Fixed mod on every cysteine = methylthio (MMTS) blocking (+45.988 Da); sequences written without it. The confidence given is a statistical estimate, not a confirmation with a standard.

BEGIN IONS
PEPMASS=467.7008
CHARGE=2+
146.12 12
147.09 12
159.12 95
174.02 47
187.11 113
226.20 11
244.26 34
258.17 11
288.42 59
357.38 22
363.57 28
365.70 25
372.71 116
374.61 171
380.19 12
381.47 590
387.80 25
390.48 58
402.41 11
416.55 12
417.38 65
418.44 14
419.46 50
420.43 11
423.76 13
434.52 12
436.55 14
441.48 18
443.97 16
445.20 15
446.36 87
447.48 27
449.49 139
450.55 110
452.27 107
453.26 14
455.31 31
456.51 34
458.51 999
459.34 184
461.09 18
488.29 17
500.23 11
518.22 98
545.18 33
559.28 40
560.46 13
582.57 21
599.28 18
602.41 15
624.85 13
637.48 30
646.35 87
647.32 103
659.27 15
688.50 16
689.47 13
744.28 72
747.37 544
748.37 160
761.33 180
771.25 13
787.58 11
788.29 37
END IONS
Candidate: [Acetyl]-MNEQNEK (confident, 99%)
PTMs: acetylation on the N-terminus
Monoisotopic mass: 933.3862 Da
Precursor mass error: +0.9 ppm
Share of listed intensity explained: 43%
Protein: Small ribosomal subunit protein uS17 (BEMITA_LOCUS10276, A0A9P0G110)
Location: 1-7
Precursor neutral mass: 933.387 Da
Residues whose order the peaks leave open: N5-E6
Marked peaks: 174.02 [b1]; 381.47 [y6^2+]; 458.51 [p-H2O^2+]; 518.22 [y4]; 545.18 [b4]; 647.32 [y5]; 744.28 [y6-NH3]; 761.33 [y6]; 788.29 [b6]

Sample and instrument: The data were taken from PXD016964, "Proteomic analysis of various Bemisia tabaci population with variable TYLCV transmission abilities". Taxonomy: Bemisia tabaci. Conditions of this sample: material: whole adult insects; medium: cotton seedlings. The proteins were cleaved with trypsin. Spectrometer: LTQ Orbitrap Velos. The fragment scans are low resolution (about ±0.5 m/z).